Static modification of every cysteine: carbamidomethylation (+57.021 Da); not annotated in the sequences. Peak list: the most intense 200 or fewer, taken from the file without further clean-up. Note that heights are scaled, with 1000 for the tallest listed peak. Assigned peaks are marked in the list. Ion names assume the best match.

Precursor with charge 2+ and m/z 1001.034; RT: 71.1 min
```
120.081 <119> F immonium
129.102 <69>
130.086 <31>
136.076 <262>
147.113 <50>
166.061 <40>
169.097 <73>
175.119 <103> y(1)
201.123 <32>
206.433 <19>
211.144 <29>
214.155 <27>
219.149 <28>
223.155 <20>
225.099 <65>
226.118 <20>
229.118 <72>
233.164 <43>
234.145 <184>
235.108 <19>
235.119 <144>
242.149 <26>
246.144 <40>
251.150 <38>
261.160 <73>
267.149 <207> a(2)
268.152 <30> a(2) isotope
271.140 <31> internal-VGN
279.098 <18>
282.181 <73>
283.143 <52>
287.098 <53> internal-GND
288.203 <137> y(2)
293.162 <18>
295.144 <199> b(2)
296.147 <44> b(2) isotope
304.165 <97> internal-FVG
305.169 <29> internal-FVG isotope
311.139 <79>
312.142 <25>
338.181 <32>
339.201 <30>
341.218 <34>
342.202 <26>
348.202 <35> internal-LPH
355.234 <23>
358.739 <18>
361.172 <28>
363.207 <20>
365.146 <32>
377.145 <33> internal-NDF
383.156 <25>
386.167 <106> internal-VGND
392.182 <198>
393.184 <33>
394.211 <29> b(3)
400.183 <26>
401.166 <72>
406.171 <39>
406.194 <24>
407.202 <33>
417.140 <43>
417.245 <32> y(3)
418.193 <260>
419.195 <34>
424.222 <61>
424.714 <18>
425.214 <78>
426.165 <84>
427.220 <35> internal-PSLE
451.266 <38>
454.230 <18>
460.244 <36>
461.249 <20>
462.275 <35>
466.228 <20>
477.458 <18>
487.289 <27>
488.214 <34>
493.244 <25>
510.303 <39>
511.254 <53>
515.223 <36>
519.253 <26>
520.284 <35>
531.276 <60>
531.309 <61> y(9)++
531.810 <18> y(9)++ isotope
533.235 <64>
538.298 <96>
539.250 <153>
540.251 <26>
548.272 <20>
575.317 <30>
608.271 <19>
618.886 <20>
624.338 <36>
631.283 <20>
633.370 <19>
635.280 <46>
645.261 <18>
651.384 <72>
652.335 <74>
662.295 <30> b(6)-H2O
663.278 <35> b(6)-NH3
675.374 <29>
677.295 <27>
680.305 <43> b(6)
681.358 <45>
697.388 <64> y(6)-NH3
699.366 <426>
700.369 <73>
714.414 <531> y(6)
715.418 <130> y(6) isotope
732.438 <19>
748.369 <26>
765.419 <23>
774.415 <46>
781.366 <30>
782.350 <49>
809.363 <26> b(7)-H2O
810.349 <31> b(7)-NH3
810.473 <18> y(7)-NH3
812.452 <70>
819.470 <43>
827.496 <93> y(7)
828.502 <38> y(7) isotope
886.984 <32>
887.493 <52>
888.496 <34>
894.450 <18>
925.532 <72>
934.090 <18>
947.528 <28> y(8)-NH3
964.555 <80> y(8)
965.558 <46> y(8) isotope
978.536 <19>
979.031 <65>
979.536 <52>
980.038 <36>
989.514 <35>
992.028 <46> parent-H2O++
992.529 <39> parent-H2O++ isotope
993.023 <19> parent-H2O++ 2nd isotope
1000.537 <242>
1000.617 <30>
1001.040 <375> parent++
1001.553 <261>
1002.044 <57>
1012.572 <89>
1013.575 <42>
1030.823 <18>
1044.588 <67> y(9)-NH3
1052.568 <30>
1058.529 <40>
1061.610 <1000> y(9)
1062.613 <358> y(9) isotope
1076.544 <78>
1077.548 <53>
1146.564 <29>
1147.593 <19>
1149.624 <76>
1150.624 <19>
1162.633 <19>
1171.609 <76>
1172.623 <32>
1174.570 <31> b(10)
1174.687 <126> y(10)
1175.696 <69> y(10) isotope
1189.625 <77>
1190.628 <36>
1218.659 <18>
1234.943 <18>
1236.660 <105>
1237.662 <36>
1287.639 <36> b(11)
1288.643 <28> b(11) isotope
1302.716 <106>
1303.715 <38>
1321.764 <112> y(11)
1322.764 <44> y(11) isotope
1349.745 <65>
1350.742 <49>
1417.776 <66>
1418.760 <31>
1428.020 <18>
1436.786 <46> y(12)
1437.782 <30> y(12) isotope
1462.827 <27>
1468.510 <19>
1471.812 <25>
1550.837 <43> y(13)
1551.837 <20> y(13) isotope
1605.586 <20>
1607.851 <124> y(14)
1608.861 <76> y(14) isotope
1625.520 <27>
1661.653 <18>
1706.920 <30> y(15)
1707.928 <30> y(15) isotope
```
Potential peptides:
  FFVGNDFLPHLPSLEIR, 0.99
Modifications: none; Chemical formula: C96H141N23O24; Calculated monoisotopic mass: 2000.0520 Da; From protein: 5'-3' exoribonuclease 2 (XRN2, Q9H0D6); Protein positions: 340-356; Species: Homo sapiens; Precursor neutral mass: 2000.053 Da; Order taken from the database: P12-L14

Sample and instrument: Sample species: Homo sapiens. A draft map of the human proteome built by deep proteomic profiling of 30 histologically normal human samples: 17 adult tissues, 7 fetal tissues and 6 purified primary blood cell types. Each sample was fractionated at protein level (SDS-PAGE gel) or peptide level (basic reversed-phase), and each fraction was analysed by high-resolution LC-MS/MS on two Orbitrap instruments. These are HCD spectra.